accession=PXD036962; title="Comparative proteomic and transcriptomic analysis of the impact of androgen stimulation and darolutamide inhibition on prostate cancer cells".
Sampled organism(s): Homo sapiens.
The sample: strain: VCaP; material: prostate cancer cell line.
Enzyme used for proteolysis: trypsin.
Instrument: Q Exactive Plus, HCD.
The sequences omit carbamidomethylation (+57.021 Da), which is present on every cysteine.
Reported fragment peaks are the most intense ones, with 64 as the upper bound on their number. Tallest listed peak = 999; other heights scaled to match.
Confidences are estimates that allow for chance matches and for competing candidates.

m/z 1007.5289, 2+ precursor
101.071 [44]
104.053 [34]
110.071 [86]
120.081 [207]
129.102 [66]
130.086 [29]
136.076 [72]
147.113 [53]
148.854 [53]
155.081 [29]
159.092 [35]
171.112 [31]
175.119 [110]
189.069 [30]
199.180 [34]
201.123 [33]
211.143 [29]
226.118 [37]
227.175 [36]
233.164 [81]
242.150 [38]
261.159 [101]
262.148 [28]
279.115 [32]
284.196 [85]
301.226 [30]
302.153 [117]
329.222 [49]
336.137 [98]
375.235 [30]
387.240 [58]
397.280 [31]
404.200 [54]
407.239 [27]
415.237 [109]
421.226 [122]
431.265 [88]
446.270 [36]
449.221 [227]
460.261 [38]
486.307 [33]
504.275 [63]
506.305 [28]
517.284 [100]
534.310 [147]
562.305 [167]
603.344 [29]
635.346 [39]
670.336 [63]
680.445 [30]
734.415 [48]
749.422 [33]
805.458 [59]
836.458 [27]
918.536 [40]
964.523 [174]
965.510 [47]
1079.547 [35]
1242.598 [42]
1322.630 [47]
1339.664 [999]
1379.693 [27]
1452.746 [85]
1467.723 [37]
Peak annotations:
m/z 101.07: imm Q
m/z 104.05: imm M
m/z 120.08: imm F
m/z 136.08: imm Y
m/z 171.11: int. GL
m/z 175.12: y_1
m/z 189.07: int. MG
m/z 199.18: int. LI-CO
m/z 211.14: int. IP
m/z 227.18: int. LI
m/z 233.16: a_2
m/z 261.16: b_2
m/z 279.12: int. FM
m/z 284.20: int. GLI
m/z 302.15: int. MGL
m/z 336.14: int. FMG
m/z 415.24: int. MGLI
m/z 421.23: a_4
m/z 446.27: y_4
m/z 449.22: b_4
m/z 534.31: a_5
m/z 562.31: b_5
m/z 670.34: y_12(2+)
m/z 749.42: y_7
m/z 836.46: y_8
m/z 964.52: y_9
m/z 1079.55: y_10
m/z 1242.60: y_11
m/z 1322.63: b_12
m/z 1339.66: y_12
m/z 1452.75: y_13
Leading candidate: IFMGLIPYDQSGFVSAIR (very strong, 99%)
PTMs: none
Share of listed intensity explained: 70%
Bonds covered: 12 of 17
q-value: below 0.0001
From protein: Prostate tumor-overexpressed gene 1 protein (PTOV1, Q86YD1)
Protein positions: 213-230